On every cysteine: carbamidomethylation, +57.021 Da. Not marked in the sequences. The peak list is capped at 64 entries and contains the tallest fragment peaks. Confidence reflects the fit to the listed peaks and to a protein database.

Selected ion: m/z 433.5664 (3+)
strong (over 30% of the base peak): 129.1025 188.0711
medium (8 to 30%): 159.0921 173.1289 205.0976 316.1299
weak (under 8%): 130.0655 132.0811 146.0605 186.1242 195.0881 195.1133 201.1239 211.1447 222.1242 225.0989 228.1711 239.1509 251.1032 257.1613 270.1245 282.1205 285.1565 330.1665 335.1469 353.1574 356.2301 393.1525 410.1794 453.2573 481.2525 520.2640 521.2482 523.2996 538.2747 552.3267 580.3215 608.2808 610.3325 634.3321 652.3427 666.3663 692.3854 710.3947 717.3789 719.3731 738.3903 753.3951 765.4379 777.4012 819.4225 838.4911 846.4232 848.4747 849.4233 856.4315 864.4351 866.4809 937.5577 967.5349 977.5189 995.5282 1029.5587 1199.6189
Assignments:
205.0976 y1
719.3731 y6
856.4315 y7
1199.6189 y10
228.1711 b2
356.2301 b3
580.3215 b5
765.4379 b7
316.1299 y2-H2O
211.1447 b2-NH3
552.3267 a5
159.0921 immonium W
Candidate sequences:
- VKQSHGKSLEW (firm)
Modifications: none
Calculated mass: 1297.6779 Da
Error: -0.4 ppm
Share of listed intensity explained: 20%
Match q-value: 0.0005

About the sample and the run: Sample source (organism): Caenorhabditis elegans. For digestion, chymotrypsin was used.